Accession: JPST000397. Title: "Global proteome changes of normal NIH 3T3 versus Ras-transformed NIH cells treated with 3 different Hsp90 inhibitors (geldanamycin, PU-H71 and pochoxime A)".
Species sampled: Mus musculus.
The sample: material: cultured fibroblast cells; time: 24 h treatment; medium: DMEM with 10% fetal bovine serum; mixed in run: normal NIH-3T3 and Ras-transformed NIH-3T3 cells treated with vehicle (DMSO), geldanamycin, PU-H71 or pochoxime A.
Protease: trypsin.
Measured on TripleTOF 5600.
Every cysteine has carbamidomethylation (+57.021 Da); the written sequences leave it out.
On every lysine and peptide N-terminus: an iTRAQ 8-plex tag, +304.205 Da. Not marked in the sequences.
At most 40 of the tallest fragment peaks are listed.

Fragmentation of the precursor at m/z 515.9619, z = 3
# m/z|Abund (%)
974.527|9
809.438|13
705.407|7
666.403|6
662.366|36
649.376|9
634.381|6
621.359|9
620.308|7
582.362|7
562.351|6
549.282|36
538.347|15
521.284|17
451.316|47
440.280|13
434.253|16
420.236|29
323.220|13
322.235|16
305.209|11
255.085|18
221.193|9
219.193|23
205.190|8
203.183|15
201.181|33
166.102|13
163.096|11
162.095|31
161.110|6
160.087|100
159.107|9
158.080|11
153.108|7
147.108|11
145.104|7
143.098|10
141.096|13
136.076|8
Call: DEIFAQSK
Posterior probability: 99%
Calculated mass: 1544.8660 Da
Precursor error: -1.4 ppm
Backbone bonds with an ion: 7 of 7
Taxon: Mus musculus
Measured neutral mass: 1544.864 Da
Order not fixed by the main ion series: none
Assignments: 451.316 [y1], 538.347 [y2], 666.403 [y3], 420.236 [b1], 549.282 [b2], 662.366 [b3], 809.438 [b4], 649.376 [y3-NH3], 434.253 [y5-NH3²⁺], 521.284 [a2], 634.381 [a3], 305.209 [whole tag]